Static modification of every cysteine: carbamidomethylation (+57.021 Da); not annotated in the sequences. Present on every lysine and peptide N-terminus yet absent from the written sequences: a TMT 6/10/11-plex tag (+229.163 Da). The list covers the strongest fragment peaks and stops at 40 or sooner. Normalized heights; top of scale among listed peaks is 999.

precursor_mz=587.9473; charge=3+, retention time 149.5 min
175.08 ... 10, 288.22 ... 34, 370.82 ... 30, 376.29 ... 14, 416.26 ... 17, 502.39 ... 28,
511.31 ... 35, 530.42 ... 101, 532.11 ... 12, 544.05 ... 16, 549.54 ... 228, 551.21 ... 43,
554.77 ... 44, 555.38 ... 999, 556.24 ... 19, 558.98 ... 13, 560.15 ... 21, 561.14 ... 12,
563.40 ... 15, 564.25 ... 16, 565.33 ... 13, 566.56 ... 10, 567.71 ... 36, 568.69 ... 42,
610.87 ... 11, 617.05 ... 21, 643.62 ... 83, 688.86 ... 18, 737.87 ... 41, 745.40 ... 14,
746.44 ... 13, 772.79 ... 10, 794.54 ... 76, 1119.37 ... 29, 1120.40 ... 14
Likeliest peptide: DYLS[+79.9663]DSELNQLR (70%); alternatively DYLSDS[+79.9663]ELNQLR (30%)
The site of the modification is ambiguous.
Protein's organism: Mus musculus
Neutral mass: 1760.820 Da
Peak identities under the best match:
175.08 ... 10 ?, 288.22 ... 34 y2, 370.82 ... 30 ?, 376.29 ... 14 ?, 416.26 ... 17 ?, 502.39 ... 28 ?,
511.31 ... 35 b7-H3PO4^2+, 530.42 ... 101 y4, 532.11 ... 12 ?, 544.05 ... 16 ?, 549.54 ... 228 ?, 551.21 ... 43 b7-H2O^2+,
554.77 ... 44 ?, 555.38 ... 999 p-H3PO4^3+, 556.24 ... 19 ?, 558.98 ... 13 ?, 560.15 ... 21 b7^2+, 561.14 ... 12 ?,
563.40 ... 15 ?, 564.25 ... 16 ?, 565.33 ... 13 ?, 566.56 ... 10 ?, 567.71 ... 36 b8-H3PO4^2+, 568.69 ... 42 ?,
610.87 ... 11 ?, 617.05 ... 21 b8^2+, 643.62 ... 83 y5, 688.86 ... 18 ?, 737.87 ... 41 b10^2+, 745.40 ... 14 ?,
746.44 ... 13 ?, 772.79 ... 10 ?, 794.54 ... 76 b11^2+, 1119.37 ... 29 b7, 1120.40 ... 14 b7 isotope

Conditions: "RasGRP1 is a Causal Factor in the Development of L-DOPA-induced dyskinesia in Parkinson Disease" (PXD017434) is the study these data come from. The sample under study is from Mus musculus. Recorded for this sample: material: striatum; treatment: L-DOPA; extract: phosphopeptide enrichment (Fe-NTA). The peptides result from digestion with trypsin. Recorded with CID fragmentation (instrument: Orbitrap Fusion). Expect fragment mass errors of up to 0.5 m/z.